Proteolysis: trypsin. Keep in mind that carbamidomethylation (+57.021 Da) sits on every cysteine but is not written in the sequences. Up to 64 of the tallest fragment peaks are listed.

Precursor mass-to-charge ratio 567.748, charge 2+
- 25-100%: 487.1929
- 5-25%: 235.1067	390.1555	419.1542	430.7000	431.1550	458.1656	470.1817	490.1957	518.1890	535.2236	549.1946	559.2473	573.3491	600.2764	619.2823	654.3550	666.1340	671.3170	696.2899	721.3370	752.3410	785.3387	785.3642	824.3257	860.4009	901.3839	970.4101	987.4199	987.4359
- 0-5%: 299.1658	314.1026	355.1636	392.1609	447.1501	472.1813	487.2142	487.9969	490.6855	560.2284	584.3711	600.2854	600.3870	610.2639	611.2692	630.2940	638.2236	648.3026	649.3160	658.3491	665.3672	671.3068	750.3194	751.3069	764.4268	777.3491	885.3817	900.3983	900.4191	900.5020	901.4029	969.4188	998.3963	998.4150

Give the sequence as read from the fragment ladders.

Charge 2+ and m/z 567.748 put the neutral mass of the precursor at 1133.481 Da.

The y-ion series, read from the C-terminus, with a start of 19.018 (water plus a proton):
y ion 487.1929: +468.1751 = residues left unassigned
y ion 600.2764: +113.0835 = L/I
y ion 671.3170: +71.0406 = A
y ion 785.3642: +114.0472 = N
y ion 900.3983: +115.0341 = D
y ion 987.4199: +87.0216 = S
Final y -> MH+: 147.07 = F

The b series goes from the N-terminus, and its starting value is a proton (1.007):
b2 235.1067: +234.0994 = maybe A + Y, or F + S, or H + P; order not shown
b ion 535.2236: +300.1169 = maybe H + Y, or N + W; order not shown
b ion 648.3026: +113.0790 = L/I
Difference between MH+ less water and the last b ion: 468.18 = residues left unassigned

From these steps alone: FSDNAL[468.1751 Da]. Leu and Ile weigh the same, so both are written L.

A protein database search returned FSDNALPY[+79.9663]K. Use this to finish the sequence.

Gap 468.1751 -> PY[+79.9663]K (468.177)
Whole peptide: calculated 1133.479 Da, measured 1133.481.

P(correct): 0.99
Ion assignments: 235.1067 b2 | 447.1501 b4-NH3 | 487.1929 y3 | 518.1890 b5-NH3 | 535.2236 b5 | 600.2764 y4 | 630.2940 b6-H2O | 648.3026 b6 | 671.3170 y5 | 785.3642 y6 | 900.3983 y7 | 969.4188 y8-H2O | 970.4101 y8-NH3 | 987.4199 y8